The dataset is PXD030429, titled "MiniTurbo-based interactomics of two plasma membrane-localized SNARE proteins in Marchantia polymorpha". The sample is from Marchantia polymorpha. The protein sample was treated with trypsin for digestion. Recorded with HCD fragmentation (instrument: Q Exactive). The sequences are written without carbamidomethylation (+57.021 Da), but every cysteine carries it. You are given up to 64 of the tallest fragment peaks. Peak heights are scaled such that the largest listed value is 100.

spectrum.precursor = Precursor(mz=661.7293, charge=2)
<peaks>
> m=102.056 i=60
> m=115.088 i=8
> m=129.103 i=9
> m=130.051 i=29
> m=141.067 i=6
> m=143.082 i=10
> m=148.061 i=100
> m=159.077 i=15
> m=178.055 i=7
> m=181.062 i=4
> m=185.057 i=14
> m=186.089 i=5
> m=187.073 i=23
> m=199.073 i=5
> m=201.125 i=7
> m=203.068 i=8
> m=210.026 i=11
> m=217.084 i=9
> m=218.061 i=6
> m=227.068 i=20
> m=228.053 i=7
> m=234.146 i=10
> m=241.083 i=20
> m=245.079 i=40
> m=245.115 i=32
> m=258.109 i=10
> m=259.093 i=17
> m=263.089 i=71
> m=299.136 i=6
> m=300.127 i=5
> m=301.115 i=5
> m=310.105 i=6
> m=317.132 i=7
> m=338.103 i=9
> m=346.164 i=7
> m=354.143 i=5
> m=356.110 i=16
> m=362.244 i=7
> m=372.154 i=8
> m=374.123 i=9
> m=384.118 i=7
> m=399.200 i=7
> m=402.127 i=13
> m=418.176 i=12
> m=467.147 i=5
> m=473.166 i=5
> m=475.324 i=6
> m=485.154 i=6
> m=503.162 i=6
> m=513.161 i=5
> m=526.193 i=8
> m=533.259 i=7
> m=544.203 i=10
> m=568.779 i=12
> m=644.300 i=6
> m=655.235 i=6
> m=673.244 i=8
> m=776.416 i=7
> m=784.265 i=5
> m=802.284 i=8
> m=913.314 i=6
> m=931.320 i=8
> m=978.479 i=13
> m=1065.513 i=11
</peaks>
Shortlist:
1) AAGGDGDEEEEDE	95%
Calculated monoisotopic mass: 1321.4430 Da
Intensity explained: 52%
Protein match: Uncharacterized protein (AXG93_1154s1090, A0A176WT10)
Measured neutral mass: 1321.444 Da
Peaks accounted for:
<peaks>
> m=102.056 i=60 (immonium E)
> m=115.088 i=8 (a2)
> m=129.103 i=9 (unknown)
> m=130.051 i=29 (y1-H2O)
> m=141.067 i=6 (unknown)
> m=143.082 i=10 (b2)
> m=148.061 i=100 (y1)
> m=159.077 i=15 (unknown)
> m=178.055 i=7 (unknown)
> m=181.062 i=4 (unknown)
> m=185.057 i=14 (unknown)
> m=186.089 i=5 (int(AGG))
> m=187.073 i=23 (unknown)
> m=199.073 i=5 (unknown)
> m=201.125 i=7 (unknown)
> m=203.068 i=8 (unknown)
> m=210.026 i=11 (unknown)
> m=217.084 i=9 (unknown)
> m=218.061 i=6 (unknown)
> m=227.068 i=20 (unknown)
> m=228.053 i=7 (unknown)
> m=234.146 i=10 (unknown)
> m=241.083 i=20 (int(EE-H2O))
> m=245.079 i=40 (y2-H2O)
> m=245.115 i=32 (unknown)
> m=258.109 i=10 (unknown)
> m=259.093 i=17 (int(EE))
> m=263.089 i=71 (y2)
> m=299.136 i=6 (unknown)
> m=300.127 i=5 (unknown)
> m=301.115 i=5 (int(AGGD))
> m=310.105 i=6 (unknown)
> m=317.132 i=7 (unknown)
> m=338.103 i=9 (unknown)
> m=346.164 i=7 (unknown)
> m=354.143 i=5 (b5-H2O)
> m=356.110 i=16 (unknown)
> m=362.244 i=7 (unknown)
> m=372.154 i=8 (b5)
> m=374.123 i=9 (y3-H2O)
> m=384.118 i=7 (unknown)
> m=399.200 i=7 (unknown)
> m=402.127 i=13 (unknown)
> m=418.176 i=12 (unknown)
> m=467.147 i=5 (unknown)
> m=473.166 i=5 (unknown)
> m=475.324 i=6 (unknown)
> m=485.154 i=6 (unknown)
> m=503.162 i=6 (y4-H2O)
> m=513.161 i=5 (unknown)
> m=526.193 i=8 (b7-H2O)
> m=533.259 i=7 (unknown)
> m=544.203 i=10 (b7)
> m=568.779 i=12 (unknown)
> m=644.300 i=6 (unknown)
> m=655.235 i=6 (b8-H2O)
> m=673.244 i=8 (b8)
> m=776.416 i=7 (unknown)
> m=784.265 i=5 (unknown)
> m=802.284 i=8 (b9)
> m=913.314 i=6 (b10-H2O)
> m=931.320 i=8 (unknown)
> m=978.479 i=13 (unknown)
> m=1065.513 i=11 (unknown)
</peaks>